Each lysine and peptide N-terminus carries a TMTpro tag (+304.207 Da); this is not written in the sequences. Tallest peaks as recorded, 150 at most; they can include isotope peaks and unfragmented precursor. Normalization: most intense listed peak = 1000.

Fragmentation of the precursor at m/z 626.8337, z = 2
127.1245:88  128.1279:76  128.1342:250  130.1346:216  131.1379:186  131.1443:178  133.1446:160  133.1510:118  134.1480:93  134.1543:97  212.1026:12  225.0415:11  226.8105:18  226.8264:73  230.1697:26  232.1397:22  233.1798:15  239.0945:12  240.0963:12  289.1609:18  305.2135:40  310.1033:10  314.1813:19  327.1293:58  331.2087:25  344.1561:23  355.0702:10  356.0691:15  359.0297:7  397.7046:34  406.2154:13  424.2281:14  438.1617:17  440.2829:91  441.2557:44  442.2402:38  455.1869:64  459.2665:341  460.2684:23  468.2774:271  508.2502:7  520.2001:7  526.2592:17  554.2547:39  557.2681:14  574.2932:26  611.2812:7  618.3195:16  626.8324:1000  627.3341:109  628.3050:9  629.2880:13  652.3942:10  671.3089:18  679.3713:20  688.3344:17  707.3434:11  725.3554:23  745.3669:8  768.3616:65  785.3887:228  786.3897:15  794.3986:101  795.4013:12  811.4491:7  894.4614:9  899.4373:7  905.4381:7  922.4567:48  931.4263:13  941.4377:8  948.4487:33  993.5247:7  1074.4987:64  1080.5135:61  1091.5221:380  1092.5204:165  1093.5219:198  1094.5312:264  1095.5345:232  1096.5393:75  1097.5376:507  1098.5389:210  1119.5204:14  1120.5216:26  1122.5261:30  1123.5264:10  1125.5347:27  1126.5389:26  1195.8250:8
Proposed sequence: YPNDQVGR, probability 0.99
Formula: C48[13C]7H86N14[15N]2O17
Error: -0.3 ppm
Cleavages seen: 6 of 7
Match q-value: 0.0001
Precursor neutral mass: 1251.653 Da
Annotated peaks: reporter ion = 127.12; reporter ion = 128.13; reporter ion = 128.13; reporter ion = 130.13; reporter ion = 131.14; reporter ion = 131.14; reporter ion = 133.14; reporter ion = 133.15; reporter ion = 134.15; reporter ion = 134.15; y2 = 232.14; intact tag = 305.21; y3-17 = 314.18; int. PND = 327.13; y3 = 331.21; a1 = 440.28; y4-18 = 441.26; y4-17 = 442.24; int. PNDQ = 455.19; y4 = 459.27; y4+i = 460.27; b1 = 468.28; int. PNDQV = 554.25; y5-17 = 557.27; y5 = 574.29; int. PNDQVG = 611.28; p-17^2 = 618.32; p^2 = 626.83; p^2+i = 627.33; y6-17 = 671.31; b3 = 679.37; y6 = 688.33; y7-17 = 768.36; y7 = 785.39; y7+i = 786.39; b4 = 794.40; b4+i = 795.40; a5 = 894.46; b5-17 = 905.44; b5 = 922.46

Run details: Enzymatic digestion was performed using trypsin. Mass spectrometer: Orbitrap Fusion Lumos.